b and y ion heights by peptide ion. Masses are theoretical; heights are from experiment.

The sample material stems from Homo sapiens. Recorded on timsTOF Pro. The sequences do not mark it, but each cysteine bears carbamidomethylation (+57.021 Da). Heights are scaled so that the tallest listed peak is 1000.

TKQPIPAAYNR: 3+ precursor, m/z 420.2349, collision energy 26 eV
230.1499 965 b2
289.1619 435 y2
346.1797 482 y6 2+
358.2085 506 b3
404.2398 294 b8 2+
452.2252 365 y3
455.2613 512 b4
523.2623 1000 y4
568.3453 300 b5
594.2994 876 y5
691.3522 759 y6

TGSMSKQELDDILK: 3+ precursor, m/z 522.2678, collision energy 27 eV
260.1969 591 y2
373.2809 451 y3
488.3079 420 y4
551.3112 549 y9 2+
594.8271 782 y10 2+
596.7612 575 b11 2+
603.3348 1000 y5
660.3474 705 y11 2+
703.8634 813 y12 2+
716.4189 321 y6
720.3345 451 b7
732.3741 347 y13 2+
845.4615 270 y7
849.3771 238 b8
973.5201 202 y8
1101.6150 244 y9
1192.5150 192 b11

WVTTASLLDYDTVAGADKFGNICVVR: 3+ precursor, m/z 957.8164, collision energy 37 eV
286.1550 194 b2
387.2027 1000 b3
488.2504 365 b4
533.2864 400 y4
559.2875 323 b5
604.3162 418 y10 2+
646.3195 177 b6
646.3705 271 y5
759.4036 88 b7
760.4134 318 y6
803.9221 329 y15 2+
861.4356 694 y16 2+
872.4876 288 b8
942.9673 371 y17 2+
954.4729 276 b18 2+
964.5033 200 y8
987.5146 300 b9
1000.4807 400 y18 2+
1057.0228 494 y19 2+
1113.5393 529 b21 2+
1113.5648 606 y20 2+
1157.0808 276 y21 2+
1192.5994 424 y22 2+
1243.1232 347 y23 2+
1293.6471 229 y24 2+
1406.7209 147 y13

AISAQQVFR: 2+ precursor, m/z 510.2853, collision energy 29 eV
272.1605 220 b3
322.1874 76 y2
421.2558 354 y3
549.3143 612 y4
677.3729 220 y5
748.4100 203 y6
835.4421 1000 y7

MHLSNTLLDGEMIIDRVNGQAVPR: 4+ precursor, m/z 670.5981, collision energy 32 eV
269.1067 293 b2
371.2401 293 y3
382.1907 443 b3
442.2773 241 y4
469.2228 259 b4
498.7885 718 y9 2+
556.3020 425 y10 2+
606.2899 517 b11 2+
612.8440 569 y11 2+
627.3573 126 y6
669.3860 1000 y12 2+
671.8101 57 b12 2+
684.3134 448 b6
734.9063 443 y13 2+
797.3975 506 b7
799.4276 592 y14 2+
827.9383 471 y15 2+
840.4686 126 y8
885.4518 684 y16 2+
910.4815 316 b8
941.9938 632 y17 2+
1025.5084 236 b9
1211.5725 259 b11
1342.6130 218 b12